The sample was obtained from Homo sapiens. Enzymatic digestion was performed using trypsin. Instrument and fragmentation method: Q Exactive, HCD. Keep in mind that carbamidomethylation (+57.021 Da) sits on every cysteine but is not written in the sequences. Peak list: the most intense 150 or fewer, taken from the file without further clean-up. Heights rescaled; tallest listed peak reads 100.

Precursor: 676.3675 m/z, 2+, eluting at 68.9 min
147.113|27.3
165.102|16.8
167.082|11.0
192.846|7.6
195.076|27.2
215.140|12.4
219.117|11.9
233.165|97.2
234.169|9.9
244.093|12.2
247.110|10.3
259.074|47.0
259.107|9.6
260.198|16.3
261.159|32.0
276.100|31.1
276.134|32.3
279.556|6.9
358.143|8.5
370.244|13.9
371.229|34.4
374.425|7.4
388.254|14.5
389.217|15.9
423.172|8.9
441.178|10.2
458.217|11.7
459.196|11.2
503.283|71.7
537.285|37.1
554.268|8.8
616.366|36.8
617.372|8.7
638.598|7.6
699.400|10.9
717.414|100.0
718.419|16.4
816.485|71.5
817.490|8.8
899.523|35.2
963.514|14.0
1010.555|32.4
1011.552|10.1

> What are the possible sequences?
LFQM[Oxidation]VTIDQLK (prob. 0.99)

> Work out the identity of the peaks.
147.113: y1 | 215.140: int TI | 219.117: int M[Oxidation]V-CO | 233.165: a2 | 234.169: a2 M+1 | 244.093: int DQ | 247.110: int M[Oxidation]V | 260.198: y2 | 261.159: b2 | 276.100: int QM[Oxidation] | 276.134: int FQ | 370.244: y3-H2O | 371.229: y3-NH3 | 388.254: y3 | 389.217: b3 | 423.172: int FQM[Oxidation] | 503.283: y4 | 537.285: y9-H2O(2+) | 616.366: y5 | 617.372: y5 M+1 | 699.400: y6-H2O | 717.414: y6 | 718.419: y6 M+1 | 816.485: y7 | 817.490: y7 M+1 | 899.523: y8-CH4SO | 963.514: y8

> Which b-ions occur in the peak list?
b2 and b3.

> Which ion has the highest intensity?
m/z 717.414 is y6: the last 6 residues (TIDQLK), charge 1+.

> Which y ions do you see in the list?
y1, y2, y3, y4, y5, y6, y7 and y8.

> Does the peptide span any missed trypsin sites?
Count: 0.